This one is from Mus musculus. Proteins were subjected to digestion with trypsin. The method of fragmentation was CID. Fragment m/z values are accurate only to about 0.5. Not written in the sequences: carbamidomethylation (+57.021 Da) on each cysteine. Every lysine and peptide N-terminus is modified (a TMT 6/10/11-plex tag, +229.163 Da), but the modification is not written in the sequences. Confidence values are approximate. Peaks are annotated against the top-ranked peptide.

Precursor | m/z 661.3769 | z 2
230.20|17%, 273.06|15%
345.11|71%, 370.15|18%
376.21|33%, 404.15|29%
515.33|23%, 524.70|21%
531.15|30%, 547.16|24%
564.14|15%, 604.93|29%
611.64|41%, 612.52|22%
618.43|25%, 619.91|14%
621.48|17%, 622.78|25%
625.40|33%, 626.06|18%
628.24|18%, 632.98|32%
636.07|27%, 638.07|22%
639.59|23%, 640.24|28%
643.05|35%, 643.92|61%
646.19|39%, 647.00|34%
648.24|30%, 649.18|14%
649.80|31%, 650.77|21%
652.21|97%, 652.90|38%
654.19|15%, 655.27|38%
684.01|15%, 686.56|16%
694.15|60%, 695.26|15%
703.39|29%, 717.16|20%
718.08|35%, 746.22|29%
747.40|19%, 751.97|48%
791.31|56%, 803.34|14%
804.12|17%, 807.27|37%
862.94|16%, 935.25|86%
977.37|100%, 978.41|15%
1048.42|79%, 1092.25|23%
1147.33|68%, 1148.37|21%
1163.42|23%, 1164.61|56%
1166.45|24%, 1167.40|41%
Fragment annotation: {"628.24": "y5+", "791.31": "y6+", "977.37": "y7+", "345.11": "b1+", "531.15": "b2+", "694.15": "b3+", "807.27": "b4+", "935.25": "b5+", "1048.42": "b6+", "370.15": "y3-NH3+", "652.21": "precursor-H2O++", "695.26": "b3+ isotope", "978.41": "y7+ isotope"}
Interpretation: DWYLQLVR - secure
Chemical formula: C60[13C]4H97N14[15N]O15 | Precursor mass error: -0.0 ppm | Matched intensity: 33% | Cleavages seen: 6 of 7 | Neutral mass: 1320.739 Da